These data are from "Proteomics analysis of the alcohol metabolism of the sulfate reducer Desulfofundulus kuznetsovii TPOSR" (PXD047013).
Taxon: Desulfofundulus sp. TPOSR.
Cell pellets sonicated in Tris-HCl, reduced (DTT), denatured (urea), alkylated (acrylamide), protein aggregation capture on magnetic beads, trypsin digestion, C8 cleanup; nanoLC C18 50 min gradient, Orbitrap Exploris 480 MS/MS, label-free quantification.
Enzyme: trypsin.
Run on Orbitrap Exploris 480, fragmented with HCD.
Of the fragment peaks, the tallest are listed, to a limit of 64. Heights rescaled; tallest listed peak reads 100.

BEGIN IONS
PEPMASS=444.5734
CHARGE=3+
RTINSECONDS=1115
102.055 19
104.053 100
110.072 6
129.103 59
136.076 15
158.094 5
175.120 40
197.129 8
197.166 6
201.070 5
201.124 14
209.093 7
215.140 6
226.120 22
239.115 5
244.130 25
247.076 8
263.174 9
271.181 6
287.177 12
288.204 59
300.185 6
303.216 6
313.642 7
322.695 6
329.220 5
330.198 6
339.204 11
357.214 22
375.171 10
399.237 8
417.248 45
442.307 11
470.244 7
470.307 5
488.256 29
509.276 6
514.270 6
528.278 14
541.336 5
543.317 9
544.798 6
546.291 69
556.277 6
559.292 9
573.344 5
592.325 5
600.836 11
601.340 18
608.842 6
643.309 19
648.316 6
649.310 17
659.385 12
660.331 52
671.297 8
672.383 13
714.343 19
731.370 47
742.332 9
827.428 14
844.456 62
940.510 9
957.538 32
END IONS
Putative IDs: {"MDKILANEEIR": "secure, 99%"}
Theoretical neutral mass: 1330.6915 Da
Backbone bonds with an ion: 10 of 10
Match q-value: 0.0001
Observed mass: 1330.698 Da
Stretches of unproven order: none
Ion assignments: 102.055 [imm E], 104.053 [imm M], 158.094 [y1-NH3], 175.120 [y1], 244.130 [internal-DK], 247.076 [b2], 271.181 [y2-NH3], 288.204 [y2], 357.214 [internal-DKI], 375.171 [b3], 399.237 [y3-H2O], 417.248 [y3], 470.244 [b4-H2O], 488.256 [b4], 528.278 [y4-H2O], 543.317 [y9 2+], 546.291 [y4], 573.344 [a5], 592.325 [y10-NH3 2+], 600.836 [y10 2+], 601.340 [b5], 643.309 [y5-NH3], 660.331 [y5], 672.383 [b6], 714.343 [y6-NH3], 731.370 [y6], 827.428 [y7-NH3], 844.456 [y7], 940.510 [y8-NH3], 957.538 [y8]